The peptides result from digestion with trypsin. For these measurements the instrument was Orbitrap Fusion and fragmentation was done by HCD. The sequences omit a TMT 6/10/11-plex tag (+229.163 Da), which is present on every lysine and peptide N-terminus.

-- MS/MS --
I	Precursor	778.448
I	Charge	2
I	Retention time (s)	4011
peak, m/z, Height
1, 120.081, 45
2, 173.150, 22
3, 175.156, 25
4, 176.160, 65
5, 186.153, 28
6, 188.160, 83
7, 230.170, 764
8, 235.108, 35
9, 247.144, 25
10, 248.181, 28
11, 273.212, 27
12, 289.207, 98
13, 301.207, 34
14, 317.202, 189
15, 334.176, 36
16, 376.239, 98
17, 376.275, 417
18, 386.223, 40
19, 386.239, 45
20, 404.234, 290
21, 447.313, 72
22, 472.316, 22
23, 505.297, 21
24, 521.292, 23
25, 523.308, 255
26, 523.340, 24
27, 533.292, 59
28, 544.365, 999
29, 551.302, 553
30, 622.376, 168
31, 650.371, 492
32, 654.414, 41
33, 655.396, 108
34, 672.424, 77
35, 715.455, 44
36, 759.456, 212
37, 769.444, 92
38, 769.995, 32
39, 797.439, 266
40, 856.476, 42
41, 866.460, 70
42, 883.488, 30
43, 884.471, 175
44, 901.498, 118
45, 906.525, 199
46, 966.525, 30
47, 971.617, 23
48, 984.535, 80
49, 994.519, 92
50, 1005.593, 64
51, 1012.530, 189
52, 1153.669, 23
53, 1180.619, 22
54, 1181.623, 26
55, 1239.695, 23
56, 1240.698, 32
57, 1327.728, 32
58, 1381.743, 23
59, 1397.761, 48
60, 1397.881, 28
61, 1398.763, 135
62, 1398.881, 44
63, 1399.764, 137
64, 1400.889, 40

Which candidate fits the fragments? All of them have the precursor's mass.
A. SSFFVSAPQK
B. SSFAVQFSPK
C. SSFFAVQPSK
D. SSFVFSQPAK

Option D. The matched b and y ions number 11 for A, 7 for B, 7 for C and 16 for D.

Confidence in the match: near certain
Peak assignments:
Imm-F 120.081
tag ion 230.170
internal SF 235.108
internal FV 247.144
a1 289.207
b1 317.202
internal SFV 334.176
a2 376.239
y1 376.275
b2-18 386.223
b2 404.234
y2 447.313
a3 523.308
b3-18 533.292
y3 544.365
b3 551.302
a4 622.376
b4 650.371
y4-18 654.414
y4-17 655.396
y4 672.424
y5 759.456
precursor-18^2 769.444
b5 797.439
a6 856.476
b6-18 866.460
b6 884.471
y6 906.525
a7 984.535
b7-18 994.519
y7 1005.593
b7 1012.530
b9 1180.619
b9 M+1 1181.623
y9 1239.695
y9 M+1 1240.698